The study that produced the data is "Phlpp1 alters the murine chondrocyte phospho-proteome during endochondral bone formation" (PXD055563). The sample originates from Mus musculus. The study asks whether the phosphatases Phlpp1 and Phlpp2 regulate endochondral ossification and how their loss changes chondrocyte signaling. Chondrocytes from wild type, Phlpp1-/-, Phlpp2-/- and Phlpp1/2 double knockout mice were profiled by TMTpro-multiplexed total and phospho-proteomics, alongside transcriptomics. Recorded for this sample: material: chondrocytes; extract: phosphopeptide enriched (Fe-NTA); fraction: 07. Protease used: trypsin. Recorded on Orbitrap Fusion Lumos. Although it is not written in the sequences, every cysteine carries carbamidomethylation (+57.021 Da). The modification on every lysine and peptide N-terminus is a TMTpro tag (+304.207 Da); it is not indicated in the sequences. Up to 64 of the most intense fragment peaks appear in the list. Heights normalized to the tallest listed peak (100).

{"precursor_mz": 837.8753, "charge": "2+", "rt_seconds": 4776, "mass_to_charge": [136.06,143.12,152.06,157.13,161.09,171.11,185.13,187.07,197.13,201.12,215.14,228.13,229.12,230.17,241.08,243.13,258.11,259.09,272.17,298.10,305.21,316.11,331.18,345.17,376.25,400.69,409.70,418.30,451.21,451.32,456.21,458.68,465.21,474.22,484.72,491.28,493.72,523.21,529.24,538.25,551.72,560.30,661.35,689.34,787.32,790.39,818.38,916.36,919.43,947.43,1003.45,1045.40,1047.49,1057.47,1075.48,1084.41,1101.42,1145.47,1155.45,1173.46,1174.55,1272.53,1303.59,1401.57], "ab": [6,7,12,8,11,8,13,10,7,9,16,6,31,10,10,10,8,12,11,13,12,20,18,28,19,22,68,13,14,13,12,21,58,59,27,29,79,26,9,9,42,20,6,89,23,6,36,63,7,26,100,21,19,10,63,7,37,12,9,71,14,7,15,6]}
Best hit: ADS[Phospho]EEEGAVELAA
Match confidence: confident
Competing matches: -
Modified residues: phosphorylation on S3
Formula: C60[13C]7H109N14[15N]2O31P
Error: +0.2 ppm
Bonds covered: 9 of 12
Source protein: Cytoplasmic dynein 1 intermediate chain 1 (Dync1i1, O88485)
Observed mass: 1673.736 Da
Order not shown by the fragments: S3-E4, G7-A8
Identified fragments: {"161.09": "y2", "228.13": "int(GAV)", "258.11": "int(EGA)", "298.10": "int(EEG-H2O)", "305.21": "whole tag", "316.11": "int(EEG)", "376.25": "b1", "491.28": "b2", "560.30": "b3-H3PO4", "689.34": "b4-H3PO4", "787.32": "b4", "818.38": "b5-H3PO4", "916.36": "b5", "947.43": "b6-H3PO4", "1045.40": "b6", "1075.48": "b8-H3PO4", "1084.41": "b7-H2O", "1145.47": "a8", "1155.45": "b8-H2O", "1173.46": "b8", "1174.55": "b9-H3PO4", "1272.53": "b9", "1303.59": "b10-H3PO4", "1401.57": "b10"}